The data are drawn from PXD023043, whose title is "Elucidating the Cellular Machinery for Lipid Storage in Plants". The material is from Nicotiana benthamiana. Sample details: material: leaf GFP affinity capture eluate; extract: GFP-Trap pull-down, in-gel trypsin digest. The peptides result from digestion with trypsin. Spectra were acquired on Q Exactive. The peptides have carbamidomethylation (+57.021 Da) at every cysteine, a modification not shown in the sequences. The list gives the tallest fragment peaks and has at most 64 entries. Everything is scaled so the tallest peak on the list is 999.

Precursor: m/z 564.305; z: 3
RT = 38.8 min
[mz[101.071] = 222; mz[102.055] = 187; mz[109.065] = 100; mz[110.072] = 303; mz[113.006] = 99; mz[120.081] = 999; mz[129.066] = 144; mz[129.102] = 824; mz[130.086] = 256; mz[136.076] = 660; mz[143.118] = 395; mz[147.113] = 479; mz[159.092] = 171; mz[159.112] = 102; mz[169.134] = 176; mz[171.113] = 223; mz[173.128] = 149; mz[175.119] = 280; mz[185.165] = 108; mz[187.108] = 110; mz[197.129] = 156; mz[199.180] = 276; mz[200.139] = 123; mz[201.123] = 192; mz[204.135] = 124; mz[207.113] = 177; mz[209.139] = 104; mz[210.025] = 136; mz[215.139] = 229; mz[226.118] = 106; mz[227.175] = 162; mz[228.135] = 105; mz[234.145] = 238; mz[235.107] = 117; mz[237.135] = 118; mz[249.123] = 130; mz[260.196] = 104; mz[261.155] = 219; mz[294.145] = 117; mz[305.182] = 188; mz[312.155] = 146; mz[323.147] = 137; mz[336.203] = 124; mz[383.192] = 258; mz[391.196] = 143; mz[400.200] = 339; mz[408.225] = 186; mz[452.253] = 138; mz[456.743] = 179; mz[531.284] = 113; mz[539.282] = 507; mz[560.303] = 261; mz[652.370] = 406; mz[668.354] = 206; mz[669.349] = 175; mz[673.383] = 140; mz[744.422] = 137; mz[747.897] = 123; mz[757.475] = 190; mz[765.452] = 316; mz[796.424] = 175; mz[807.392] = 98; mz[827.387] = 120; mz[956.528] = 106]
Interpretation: VPGNDKDSILISFASK [secure]
PTMs: none
Elemental formula: C75H123N19O25
Calculated monoisotopic mass: 1689.8938 Da
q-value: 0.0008
Marked peaks: 147.113 [y1+] | 234.145 [y2+] | 305.182 [y3+] | 452.253 [y4+] | 539.282 [y5+] | 652.370 [y6+] | 765.452 [y7+] | 747.897 [y14++] | 796.424 [y15++] | 531.284 [y15+++] | 197.129 [b2+] | 129.102 [y1-H2O+] | 130.086 [y1-NH3+] | 109.065 [y2-NH3++] | 169.134 [a2+] | 120.081 [imm. F]